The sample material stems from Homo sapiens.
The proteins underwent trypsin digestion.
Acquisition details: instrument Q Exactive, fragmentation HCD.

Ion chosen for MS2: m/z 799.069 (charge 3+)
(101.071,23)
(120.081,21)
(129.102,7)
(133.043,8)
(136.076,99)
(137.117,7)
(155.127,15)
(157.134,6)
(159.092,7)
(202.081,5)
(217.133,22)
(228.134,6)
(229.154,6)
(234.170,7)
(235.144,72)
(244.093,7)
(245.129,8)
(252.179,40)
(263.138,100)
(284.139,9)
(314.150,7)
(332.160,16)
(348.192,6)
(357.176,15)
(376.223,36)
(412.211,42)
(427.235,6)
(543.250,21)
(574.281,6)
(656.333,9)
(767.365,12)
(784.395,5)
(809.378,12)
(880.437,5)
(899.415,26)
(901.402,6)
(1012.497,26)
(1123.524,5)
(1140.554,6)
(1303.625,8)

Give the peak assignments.
m/z 101.071: immonium Q
m/z 120.081: immonium F
m/z 133.043: immonium C(cam)
m/z 136.076: immonium Y
m/z 137.117: y1-H2O
m/z 155.127: y1
m/z 202.081: internal SN
m/z 234.170: y2-H2O
m/z 235.144: a2
m/z 244.093: internal DQ
m/z 245.129: b2-H2O
m/z 252.179: y2
m/z 263.138: b2
m/z 314.150: internal PFS-H2O
m/z 332.160: internal PFS
m/z 348.192: internal YLA
m/z 357.176: internal QLD
m/z 376.223: b3
m/z 412.211: y3
m/z 543.250: y4
m/z 656.333: y5
m/z 767.365: y6-NH3
m/z 784.395: y6
m/z 899.415: y7
m/z 1012.497: y8
m/z 1123.524: y9-NH3
m/z 1140.554: y9
m/z 1303.625: y10

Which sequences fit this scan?
VYLAPFSLSNYQLDQLMC(+57.02)PK(+8.01)
Posterior probability: 99%
Could also be: nothing close

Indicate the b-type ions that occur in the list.
b2 and b3.

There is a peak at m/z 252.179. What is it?
m/z 252.179 represents y2, namely the last 2 residues (PK), charge 1+.

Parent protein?
WD repeat-containing protein 76 (WDR76, Q9H967), residues 49 to 68.

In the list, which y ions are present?
y1, y2, y3, y4, y5, y6, y7, y8, y9 and y10.